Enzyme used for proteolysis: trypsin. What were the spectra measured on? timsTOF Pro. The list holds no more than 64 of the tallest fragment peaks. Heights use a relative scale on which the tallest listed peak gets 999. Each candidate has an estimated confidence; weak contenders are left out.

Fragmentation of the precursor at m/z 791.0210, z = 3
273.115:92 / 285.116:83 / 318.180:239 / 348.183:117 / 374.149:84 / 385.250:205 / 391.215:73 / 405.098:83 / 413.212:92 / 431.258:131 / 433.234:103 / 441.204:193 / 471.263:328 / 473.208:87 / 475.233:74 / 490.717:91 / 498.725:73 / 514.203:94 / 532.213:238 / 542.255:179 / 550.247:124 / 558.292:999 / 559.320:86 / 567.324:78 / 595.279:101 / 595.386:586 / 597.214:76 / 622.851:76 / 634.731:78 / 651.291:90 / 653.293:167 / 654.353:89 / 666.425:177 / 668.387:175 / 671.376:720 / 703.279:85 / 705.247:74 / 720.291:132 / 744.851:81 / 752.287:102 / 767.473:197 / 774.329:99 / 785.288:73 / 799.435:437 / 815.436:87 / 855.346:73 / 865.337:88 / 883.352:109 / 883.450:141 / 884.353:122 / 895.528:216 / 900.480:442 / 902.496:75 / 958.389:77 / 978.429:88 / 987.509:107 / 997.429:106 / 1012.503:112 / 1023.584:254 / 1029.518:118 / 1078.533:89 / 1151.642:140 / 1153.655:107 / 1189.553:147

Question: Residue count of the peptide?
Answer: 21 residues long.

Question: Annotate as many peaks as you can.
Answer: 471.26 is y4+ | 558.29 is y5+ | 671.38 is y6+ | 799.44 is y7+ | 900.48 is y8+ | 1029.52 is y9+ | 1189.55 is y10+ | 595.28 is y10++ | 744.85 is y13++ | 273.12 is b3+ | 532.21 is b5+ | 720.29 is b7+ | 883.35 is b8+ | 654.35 is y6-NH3+ | 391.22 is y7-H2O++ | 883.45 is y8-NH3+ | 1012.50 is y9-NH3+ | 514.20 is b5-H2O+ | 865.34 is b8-H2O+ | 978.43 is b9-H2O+ | 884.35 is b8+ isotope

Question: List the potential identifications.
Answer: GTNC(cam)VTSYLADC(cam)ETQLSQAPR
Match confidence: confident
Another precursor seems to contribute: VFALQQQTAPLPLR (2+), giving 318.18 is b3+ | 385.25 is y3+ | 431.26 is b4+ | 559.32 is b5+ | 595.39 is y5+ | 666.43 is y6+ | 767.47 is y7+ | 815.44 is b7+ | 895.53 is y8+ | 987.51 is b9+ | 1023.58 is y9+ | 1151.64 is y10+